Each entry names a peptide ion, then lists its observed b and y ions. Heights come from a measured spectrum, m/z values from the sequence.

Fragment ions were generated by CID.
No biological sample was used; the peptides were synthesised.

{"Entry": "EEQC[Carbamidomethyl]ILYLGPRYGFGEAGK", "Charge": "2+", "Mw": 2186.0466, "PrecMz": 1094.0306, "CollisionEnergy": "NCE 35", "peaks": [[1138.564, 100, "y11"], [1251.648, 44, "y12"], [1414.711, 43, "y13"], [964.988, 23, "y17++"], [956.949, 23, "b16++"], [1081.542, 23, "y10"], [1527.795, 22, "y14"], [936.413, 14, "b7"], [1049.497, 13, "b8"], [773.350, 8, "b6"], [828.389, 8, "y8"], [1912.890, 7, "b16"], [984.490, 6, "y9"], [665.325, 6, "y7"], [660.266, 5, "b5"], [1359.673, 5, "b11"], [1522.736, 4, "b12"], [992.467, 4, "b17++"], [608.304, 4, "y6"], [764.401, 4, "y14++"], [900.959, 4, "y16++"], [387.151, 3, "b3"], [1020.978, 3, "b18++"], [1640.880, 3, "y15"], [626.328, 3, "y12++"], [1579.757, 3, "b13"], [1726.826, 3, "b14"], [461.235, 2, "y5"], [707.859, 2, "y13++"], [790.382, 2, "b13++"], [892.427, 2, "b15++"], [1983.927, 2, "b17"], [1106.519, 2, "b9"], [820.943, 2, "y15++"], [1783.847, 2, "b15"], [547.182, 2, "b4"], [541.275, 1, "y10++"], [1800.910, 1, "y16"], [680.340, 1, "b11++"], [761.872, 1, "b12++"], [404.214, 1, "y4"], [1203.571, 1, "b10"], [1928.969, 1, "y17"]]}

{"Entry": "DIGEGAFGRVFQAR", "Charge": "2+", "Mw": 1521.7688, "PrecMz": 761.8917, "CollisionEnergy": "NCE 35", "peaks": [[704.378, 100, "y13++"], [554.804, 25, "y10++"], [620.352, 4, "y5"], [647.836, 4, "y12++"], [1348.664, 3, "b13"], [1277.627, 3, "b12"], [521.283, 3, "y4"], [639.317, 2, "b12++"], [903.432, 2, "b9"], [1149.569, 1, "b11"], [472.204, 1, "b5"], [374.215, 1, "y3"], [674.836, 1, "b13++"], [526.293, 1, "y9++"], [1002.500, 1, "b10"], [417.241, 1, "y7++"], [619.325, 1, "y11++"], [543.241, 1, "b6"], [690.309, 1, "b7"], [246.156, 1, "y2"], [575.288, 1, "b11++"], [229.118, 1, "b2"], [747.331, 1, "b8"], [776.453, 1, "y6"], [833.474, 1, "y7"], [286.140, 1, "b3"], [452.220, 1, "b9++"], [1108.601, 1, "y10"], [415.182, 1, "b4"], [980.542, 1, "y8"], [1051.580, 1, "y9"], [1294.665, 1, "y12"], [1237.644, 1, "y11"]]}

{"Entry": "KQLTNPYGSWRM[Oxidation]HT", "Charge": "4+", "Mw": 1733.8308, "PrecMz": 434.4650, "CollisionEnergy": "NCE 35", "peaks": [[384.175, 100, "y9+++"], [575.759, 62, "y9++"], [445.701, 19, "y7++"], [423.229, 18, "b7++"], [585.336, 18, "b5"], [527.232, 12, "y8++"], [417.190, 6, "y6++"], [422.189, 5, "y10+++"], [370.245, 4, "b3"], [471.293, 3, "b4"], [293.171, 3, "b5++"], [536.253, 3, "y13+++"], [632.780, 3, "y10++"], [341.698, 2, "b6++"], [404.160, 1, "y3"], [236.150, 1, "b4++"], [129.066, 1, "y2++"], [129.084, 1, "b2++"], [539.265, 1, "b13+++"], [493.566, 1, "y12+++"], [493.578, 1, "b12+++"], [444.567, 1, "b11+++"], [257.124, 1, "y2"], [257.161, 1, "b2"], [373.674, 1, "y5++"], [297.469, 1, "y7+++"], [351.824, 1, "y8+++"], [588.296, 1, "b10++"], [451.740, 1, "b8++"], [495.256, 1, "b9++"], [560.261, 1, "y4"], [280.634, 1, "y4++"], [682.388, 1, "b6"], [683.304, 1, "y11++"], [666.346, 1, "b11++"], [278.462, 1, "y6+++"], [187.425, 1, "y4+++"], [746.340, 1, "y5"], [890.394, 1, "y7"], [202.584, 1, "y3++"], [808.394, 1, "b13++"], [1053.457, 1, "y8"], [1150.510, 1, "y9"]]}

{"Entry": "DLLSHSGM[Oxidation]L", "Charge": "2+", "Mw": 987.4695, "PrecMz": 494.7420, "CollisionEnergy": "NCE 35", "peaks": [[760.366, 100, "y7"], [429.195, 73, "b8++"], [429.234, 73, "b4"], [647.282, 59, "y6"], [857.382, 50, "b8"], [229.118, 44, "b2"], [380.687, 39, "y7++"], [342.202, 21, "b3"], [423.191, 12, "y4"], [566.293, 12, "b5"], [560.250, 7, "y5"], [710.347, 7, "b7"], [279.137, 6, "y2"], [653.325, 3, "b6"], [336.159, 3, "y3"], [324.145, 1, "y6++"], [327.166, 1, "b6++"], [873.450, 1, "y8"]]}

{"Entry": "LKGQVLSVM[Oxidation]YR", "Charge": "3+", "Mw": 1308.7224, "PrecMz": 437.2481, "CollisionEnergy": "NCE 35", "peaks": [[671.318, 100, "y5"], [320.213, 67, "b6++"], [336.163, 37, "y5++"], [526.335, 36, "b5"], [485.218, 31, "y3"], [392.705, 23, "y6++"], [639.419, 17, "b6"], [584.286, 17, "y4"], [338.182, 12, "y2"], [292.647, 12, "y4++"], [363.729, 10, "b7++"], [413.263, 9, "b8++"], [242.186, 7, "b2"], [534.779, 6, "y9++"], [726.451, 5, "b7"], [263.671, 5, "b5++"], [784.402, 3, "y6"], [506.268, 3, "y8++"], [243.112, 3, "y3++"], [175.119, 2, "y1"], [568.313, 2, "b10++"], [598.826, 2, "y10++"], [299.208, 1, "b3"], [825.519, 1, "b8"], [442.239, 1, "y7++"], [214.137, 1, "b4++"], [883.471, 1, "y7"], [150.108, 1, "b3++"]]}

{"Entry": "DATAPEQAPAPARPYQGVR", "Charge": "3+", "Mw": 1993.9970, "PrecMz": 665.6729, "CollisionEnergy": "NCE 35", "peaks": [[854.450, 100, "y16++"], [606.336, 57, "y11++"], [904.974, 37, "y17++"], [359.156, 30, "b4"], [641.854, 26, "y12++"], [288.119, 16, "b3"], [705.884, 15, "y13++"], [784.347, 9, "b8"], [522.291, 8, "y9++"], [360.195, 5, "y6++"], [638.818, 4, "b13++"], [438.246, 4, "y7++"], [713.310, 3, "b7"], [719.383, 2, "y6"], [557.809, 2, "y10++"], [585.251, 2, "b6"], [952.437, 2, "b10"], [331.209, 1, "y3"], [622.331, 1, "y5"], [946.522, 1, "y8"], [456.209, 1, "b5"], [768.876, 1, "b15++"], [1120.527, 1, "b12"], [459.267, 1, "y4"], [881.400, 1, "b9"], [687.344, 1, "b14++"], [187.071, 1, "b2"], [832.905, 1, "b16++"], [473.764, 1, "y8++"], [940.492, 1, "y18++"], [1043.574, 1, "y9"], [274.187, 1, "y2"], [910.950, 1, "b18++"], [230.137, 1, "y4++"], [1539.803, 1, "y14"]]}

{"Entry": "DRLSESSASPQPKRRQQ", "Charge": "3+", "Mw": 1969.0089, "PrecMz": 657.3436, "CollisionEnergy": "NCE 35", "peaks": [[849.948, 100, "y15++"], [793.406, 80, "y14++"], [685.368, 71, "y12++"], [933.427, 39, "b9"], [641.852, 34, "y11++"], [912.477, 30, "b16++"], [749.890, 29, "y13++"], [601.294, 27, "b5"], [598.336, 25, "y10++"], [846.395, 17, "b8"], [812.485, 15, "y6"], [770.397, 13, "b14++"], [519.302, 12, "y8++"], [848.448, 11, "b15++"], [628.299, 11, "b12++"], [431.236, 10, "y3"], [272.135, 10, "b2"], [562.818, 10, "y9++"], [775.358, 9, "b7"], [1158.539, 6, "b11"], [406.746, 5, "y6++"], [587.337, 5, "y4"], [692.347, 4, "b13++"], [388.183, 4, "b7++"], [579.773, 4, "b11++"], [385.219, 4, "b3"], [715.432, 4, "y5"], [515.744, 4, "b10++"], [688.326, 3, "b6"], [940.544, 3, "y7"], [467.217, 2, "b9++"], [472.251, 2, "b4"], [423.701, 2, "b8++"], [344.667, 1, "b6++"], [275.135, 1, "y2"], [301.151, 1, "b5++"], [1037.596, 1, "y8"], [1030.480, 1, "b10"], [358.220, 1, "y5++"], [1383.686, 1, "b13"], [1369.729, 1, "y12"], [216.122, 1, "y3++"], [927.998, 1, "y16++"], [1195.665, 1, "y10"]]}

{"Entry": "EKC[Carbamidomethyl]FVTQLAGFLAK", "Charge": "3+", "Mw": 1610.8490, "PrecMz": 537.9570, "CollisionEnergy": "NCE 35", "peaks": [[606.361, 100, "y6"], [719.445, 52, "y7"], [474.779, 23, "y9++"], [424.255, 18, "y8++"], [447.213, 16, "b7++"], [360.226, 16, "y7++"], [847.504, 12, "y8"], [677.863, 10, "y12++"], [218.150, 9, "y2"], [733.379, 9, "b13++"], [478.302, 9, "y4"], [331.234, 8, "y3"], [664.312, 8, "b5"], [697.860, 6, "b12++"], [765.360, 6, "b6"], [524.313, 5, "y10++"], [948.551, 5, "y9"], [893.419, 5, "b7"], [383.184, 5, "b6++"], [303.684, 4, "y6++"], [567.784, 3, "b10++"], [641.318, 3, "b11++"], [332.660, 3, "b5++"], [597.848, 2, "y11++"], [258.145, 2, "b2"], [565.244, 1, "b4"], [418.175, 1, "b3"], [1006.503, 1, "b8"], [741.911, 1, "y13++"], [239.655, 1, "y4++"], [268.166, 1, "y5++"], [283.126, 1, "b4++"], [1047.620, 1, "y10"], [209.591, 1, "b3++"], [166.121, 1, "y3++"], [539.273, 1, "b9++"], [1134.561, 1, "b10"], [1077.540, 1, "b9"]]}

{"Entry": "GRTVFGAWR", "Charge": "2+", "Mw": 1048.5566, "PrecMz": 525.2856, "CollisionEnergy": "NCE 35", "peaks": [[836.441, 100, "y7"], [689.373, 88, "b7"], [636.325, 83, "y5"], [875.452, 69, "b8"], [489.257, 52, "y4"], [735.394, 46, "y6"], [175.119, 30, "y1"], [496.775, 25, "y8++"], [214.130, 20, "b2"], [561.314, 19, "b5"], [361.198, 18, "y2"], [618.336, 14, "b6"], [414.246, 10, "b4"], [432.235, 9, "y3"], [315.178, 8, "b3"], [281.161, 6, "b5++"], [345.190, 5, "b7++"], [438.230, 5, "b8++"], [418.724, 2, "y7++"], [245.132, 1, "y4++"], [992.542, 1, "y8"], [368.200, 1, "y6++"]]}